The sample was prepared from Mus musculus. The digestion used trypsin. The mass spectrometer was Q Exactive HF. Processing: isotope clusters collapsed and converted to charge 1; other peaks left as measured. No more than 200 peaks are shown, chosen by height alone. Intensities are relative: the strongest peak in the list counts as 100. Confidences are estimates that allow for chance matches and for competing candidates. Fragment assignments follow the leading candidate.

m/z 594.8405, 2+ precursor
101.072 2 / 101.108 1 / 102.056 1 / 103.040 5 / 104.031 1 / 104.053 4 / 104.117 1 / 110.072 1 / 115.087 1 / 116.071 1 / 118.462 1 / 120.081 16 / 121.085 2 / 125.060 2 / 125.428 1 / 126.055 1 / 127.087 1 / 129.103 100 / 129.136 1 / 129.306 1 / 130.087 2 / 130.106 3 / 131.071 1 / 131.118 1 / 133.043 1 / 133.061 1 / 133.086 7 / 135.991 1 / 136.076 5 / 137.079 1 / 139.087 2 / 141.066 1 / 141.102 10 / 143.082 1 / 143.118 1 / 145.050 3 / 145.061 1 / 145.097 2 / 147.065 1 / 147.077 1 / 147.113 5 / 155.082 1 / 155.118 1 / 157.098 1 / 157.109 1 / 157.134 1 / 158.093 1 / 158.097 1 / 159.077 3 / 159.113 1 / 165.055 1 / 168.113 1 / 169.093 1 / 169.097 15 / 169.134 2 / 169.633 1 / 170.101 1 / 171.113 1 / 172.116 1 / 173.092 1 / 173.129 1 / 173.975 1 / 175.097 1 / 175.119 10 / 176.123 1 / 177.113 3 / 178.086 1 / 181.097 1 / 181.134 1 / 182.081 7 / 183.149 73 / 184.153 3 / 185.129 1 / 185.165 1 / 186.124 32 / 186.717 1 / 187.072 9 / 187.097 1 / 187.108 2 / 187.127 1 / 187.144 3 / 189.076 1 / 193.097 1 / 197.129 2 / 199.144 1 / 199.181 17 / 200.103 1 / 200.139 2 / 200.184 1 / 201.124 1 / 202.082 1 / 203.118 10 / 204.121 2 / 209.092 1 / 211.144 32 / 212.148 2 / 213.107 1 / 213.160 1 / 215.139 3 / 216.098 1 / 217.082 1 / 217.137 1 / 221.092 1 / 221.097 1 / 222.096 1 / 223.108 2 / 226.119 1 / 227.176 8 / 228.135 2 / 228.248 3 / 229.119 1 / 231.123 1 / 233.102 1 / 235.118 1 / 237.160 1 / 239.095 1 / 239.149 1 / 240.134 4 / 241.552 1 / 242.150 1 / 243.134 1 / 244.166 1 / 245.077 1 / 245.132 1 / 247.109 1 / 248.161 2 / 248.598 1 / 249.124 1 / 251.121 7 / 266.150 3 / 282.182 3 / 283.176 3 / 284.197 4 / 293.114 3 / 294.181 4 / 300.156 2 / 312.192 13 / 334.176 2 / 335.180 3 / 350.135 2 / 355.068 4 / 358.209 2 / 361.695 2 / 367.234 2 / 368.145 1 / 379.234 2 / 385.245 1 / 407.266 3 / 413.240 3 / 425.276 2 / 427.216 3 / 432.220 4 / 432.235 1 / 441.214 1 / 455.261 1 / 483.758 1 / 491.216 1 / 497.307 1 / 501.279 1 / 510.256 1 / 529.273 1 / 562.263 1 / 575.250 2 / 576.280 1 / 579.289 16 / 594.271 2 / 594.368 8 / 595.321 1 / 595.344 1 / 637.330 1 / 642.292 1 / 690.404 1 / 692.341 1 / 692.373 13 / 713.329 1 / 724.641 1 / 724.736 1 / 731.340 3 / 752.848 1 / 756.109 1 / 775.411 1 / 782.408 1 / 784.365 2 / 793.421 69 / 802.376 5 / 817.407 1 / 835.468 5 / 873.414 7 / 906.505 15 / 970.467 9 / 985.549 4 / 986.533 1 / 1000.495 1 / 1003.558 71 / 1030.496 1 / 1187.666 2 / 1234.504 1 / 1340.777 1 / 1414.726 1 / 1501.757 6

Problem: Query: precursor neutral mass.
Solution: Subtract 1.00728 from the m/z and multiply the result by 2: 1187.666 Da.

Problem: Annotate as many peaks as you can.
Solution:
101.072: immonium Q
101.108: immonium K
102.056: immonium E
120.081: immonium F
121.085: immonium F isotope
157.109: y1-18
158.093: y1-17
168.113: b2-18
169.097: b2-17
170.101: b2-17 isotope
175.119: y1
176.123: y1 isotope
186.124: b2
266.150: b3-17
283.176: b3
294.181: int PIT-18
312.192: int PIT
379.234: b7^2+
425.276: int PITI
432.220: y3
497.307: b5
562.263: y4-17
579.289: y4
692.373: y5
775.411: y6-18
793.421: y6
906.505: y7
985.549: y8-18
986.533: y8-17
1003.558: y8

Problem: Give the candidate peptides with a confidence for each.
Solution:
#1 GKPITIFQER (99%)

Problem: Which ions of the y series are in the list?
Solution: y1, y3, y4, y5, y6, y7 and y8.

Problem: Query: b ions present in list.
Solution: b2, b3, b5 and b7.